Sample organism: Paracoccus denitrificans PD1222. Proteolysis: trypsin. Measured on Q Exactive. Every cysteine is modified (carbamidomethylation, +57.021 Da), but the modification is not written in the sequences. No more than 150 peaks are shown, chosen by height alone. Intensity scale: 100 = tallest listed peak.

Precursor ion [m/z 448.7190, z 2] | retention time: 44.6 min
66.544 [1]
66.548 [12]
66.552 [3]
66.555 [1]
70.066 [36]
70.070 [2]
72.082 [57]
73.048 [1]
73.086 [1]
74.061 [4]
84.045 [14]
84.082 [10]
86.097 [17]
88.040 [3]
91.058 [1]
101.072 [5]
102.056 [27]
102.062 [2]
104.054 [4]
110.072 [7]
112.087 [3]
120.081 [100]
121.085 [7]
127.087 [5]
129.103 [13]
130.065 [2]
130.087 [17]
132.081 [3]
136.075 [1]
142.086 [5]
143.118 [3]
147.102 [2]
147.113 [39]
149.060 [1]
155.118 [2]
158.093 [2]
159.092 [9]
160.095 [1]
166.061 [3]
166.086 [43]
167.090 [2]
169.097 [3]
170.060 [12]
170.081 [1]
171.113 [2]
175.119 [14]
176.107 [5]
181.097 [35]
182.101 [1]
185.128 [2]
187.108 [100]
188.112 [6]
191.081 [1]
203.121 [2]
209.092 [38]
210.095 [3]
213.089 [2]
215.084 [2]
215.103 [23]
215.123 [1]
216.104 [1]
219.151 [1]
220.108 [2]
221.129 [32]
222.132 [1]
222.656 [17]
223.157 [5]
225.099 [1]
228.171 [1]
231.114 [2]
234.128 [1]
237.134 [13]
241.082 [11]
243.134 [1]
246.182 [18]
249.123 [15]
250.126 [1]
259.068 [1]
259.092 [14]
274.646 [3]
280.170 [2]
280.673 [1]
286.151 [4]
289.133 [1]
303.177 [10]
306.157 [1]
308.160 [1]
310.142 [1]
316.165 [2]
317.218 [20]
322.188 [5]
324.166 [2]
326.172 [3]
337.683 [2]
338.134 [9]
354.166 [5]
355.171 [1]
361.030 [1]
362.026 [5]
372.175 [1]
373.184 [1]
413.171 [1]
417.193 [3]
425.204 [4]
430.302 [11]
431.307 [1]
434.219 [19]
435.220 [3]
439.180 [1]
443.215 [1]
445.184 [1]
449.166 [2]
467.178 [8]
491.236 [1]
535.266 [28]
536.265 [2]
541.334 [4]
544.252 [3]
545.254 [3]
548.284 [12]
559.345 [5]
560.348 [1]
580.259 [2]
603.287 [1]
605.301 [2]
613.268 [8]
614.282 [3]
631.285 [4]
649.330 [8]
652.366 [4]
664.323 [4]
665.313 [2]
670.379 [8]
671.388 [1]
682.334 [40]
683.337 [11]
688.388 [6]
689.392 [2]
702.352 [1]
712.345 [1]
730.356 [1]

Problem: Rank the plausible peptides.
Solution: DVFTMGAR
Chance of being right: 0.99

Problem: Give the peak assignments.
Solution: 175.119 -> y1; 303.177 -> y3; 434.219 -> y4; 535.266 -> y5; 682.334 -> y6; 215.103 -> b2; 158.093 -> y1-NH3; 286.151 -> y3-NH3; 417.193 -> y4-NH3; 664.323 -> y6-H2O; 665.313 -> y6-NH3; 88.040 -> a1; 187.108 -> a2; 72.082 -> Imm-V; 74.061 -> Imm-T; 104.054 -> Imm-M; 112.087 -> Imm-R-NH3; 120.081 -> Imm-F; 73.086 -> Imm-V iso1; 121.085 -> Imm-F iso1; 188.112 -> a2 iso1; 435.220 -> y4 iso1; 536.265 -> y5 iso1; 683.337 -> y6 iso1